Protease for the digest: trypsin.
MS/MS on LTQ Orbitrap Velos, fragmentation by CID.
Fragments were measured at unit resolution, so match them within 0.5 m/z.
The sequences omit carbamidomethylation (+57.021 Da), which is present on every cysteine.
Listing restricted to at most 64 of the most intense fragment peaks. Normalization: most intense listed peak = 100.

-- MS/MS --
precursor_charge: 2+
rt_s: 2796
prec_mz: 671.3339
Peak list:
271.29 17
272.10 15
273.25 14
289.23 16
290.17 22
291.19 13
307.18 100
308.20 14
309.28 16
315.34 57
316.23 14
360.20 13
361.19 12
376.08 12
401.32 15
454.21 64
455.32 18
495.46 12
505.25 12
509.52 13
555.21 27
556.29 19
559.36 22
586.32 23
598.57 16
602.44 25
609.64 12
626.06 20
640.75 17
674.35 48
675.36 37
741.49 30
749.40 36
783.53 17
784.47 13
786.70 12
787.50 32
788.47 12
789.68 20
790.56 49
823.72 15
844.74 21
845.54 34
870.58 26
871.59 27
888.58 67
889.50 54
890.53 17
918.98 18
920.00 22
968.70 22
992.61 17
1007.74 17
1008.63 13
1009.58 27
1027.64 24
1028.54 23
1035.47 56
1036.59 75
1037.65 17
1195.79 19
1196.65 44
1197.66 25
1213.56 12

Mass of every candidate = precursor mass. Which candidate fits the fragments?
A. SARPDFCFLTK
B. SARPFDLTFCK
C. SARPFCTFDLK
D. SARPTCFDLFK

Chosen: B (SARPFDLTFCK).

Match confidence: firm, 99%
Labelled peaks: 289.23 (y2-H2O), 290.17 (y2-NH3), 307.18 (y2), 315.34 (b3), 454.21 (y3), 455.32 (y3 13C), 555.21 (y4), 559.36 (b5), 674.35 (b6), 783.53 (y6), 787.50 (b7), 788.47 (b7 13C), 870.58 (b8-H2O), 888.58 (b8), 1027.64 (y8), 1035.47 (b9)